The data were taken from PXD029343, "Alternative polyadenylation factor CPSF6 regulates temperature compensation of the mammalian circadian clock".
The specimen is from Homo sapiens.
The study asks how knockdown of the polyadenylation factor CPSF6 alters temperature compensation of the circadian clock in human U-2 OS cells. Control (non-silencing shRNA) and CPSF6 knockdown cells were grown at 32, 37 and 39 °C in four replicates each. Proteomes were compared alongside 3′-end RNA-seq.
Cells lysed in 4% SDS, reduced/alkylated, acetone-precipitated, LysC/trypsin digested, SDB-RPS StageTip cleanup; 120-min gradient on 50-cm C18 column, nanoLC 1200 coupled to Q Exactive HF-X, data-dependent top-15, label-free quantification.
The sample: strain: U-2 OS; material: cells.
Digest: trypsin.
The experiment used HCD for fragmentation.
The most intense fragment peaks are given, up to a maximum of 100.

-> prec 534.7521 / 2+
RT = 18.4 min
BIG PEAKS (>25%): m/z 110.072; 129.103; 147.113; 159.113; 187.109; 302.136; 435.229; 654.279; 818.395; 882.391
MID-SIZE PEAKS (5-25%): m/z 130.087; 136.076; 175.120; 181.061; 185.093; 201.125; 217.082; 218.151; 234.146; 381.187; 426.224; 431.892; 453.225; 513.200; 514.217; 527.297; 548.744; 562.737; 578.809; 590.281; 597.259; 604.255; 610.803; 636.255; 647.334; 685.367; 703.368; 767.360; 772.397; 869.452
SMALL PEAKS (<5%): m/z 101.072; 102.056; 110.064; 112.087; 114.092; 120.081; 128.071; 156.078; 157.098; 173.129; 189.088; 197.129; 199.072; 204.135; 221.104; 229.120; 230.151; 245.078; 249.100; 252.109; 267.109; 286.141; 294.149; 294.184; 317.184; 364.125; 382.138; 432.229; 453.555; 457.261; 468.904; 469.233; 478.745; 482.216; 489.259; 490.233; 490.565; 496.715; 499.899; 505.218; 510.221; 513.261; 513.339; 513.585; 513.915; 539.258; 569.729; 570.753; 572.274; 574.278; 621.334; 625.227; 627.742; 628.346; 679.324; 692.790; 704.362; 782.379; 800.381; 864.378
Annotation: 147.113 -> y(1) +K, 294.149 -> y(2) +M[Oxidation], 510.221 -> y(4) +ES, 597.259 -> y(5) +S, 654.279 -> y(6) +G, 767.360 -> y(7) +L, 882.391 -> y(8) +D, 187.109 -> b(2) +SV, 302.136 -> b(3) +D, 129.103 -> y(1)-H2O, 130.087 -> y(1)-NH3, 230.151 -> y(2)-CH4SO, 317.184 -> y(3)-CH4SO, 590.281 -> y(6)-CH4SO, 703.368 -> y(7)-CH4SO, 818.395 -> y(8)-CH4SO, 864.378 -> y(8)-H2O, 159.113 -> a(2), 286.141 -> internal DLG, 102.056 -> immonium E
Hits:
#1 SVDLGSESM[Oxidation]K (prob. 99%)
Calculated mass: 1067.4805 Da
Matched intensity: 47%
Backbone bonds with an ion: 7 of 9
Source protein: Hypoxia up-regulated protein 1 (HYOU1, Q9Y4L1)
Location: 37-46
Taxon: Homo sapiens
Precursor neutral mass: 1067.490 Da
Cleavage: one end was not made by the enzyme
Order not fixed by the main ion series: S1-V2, E7-S8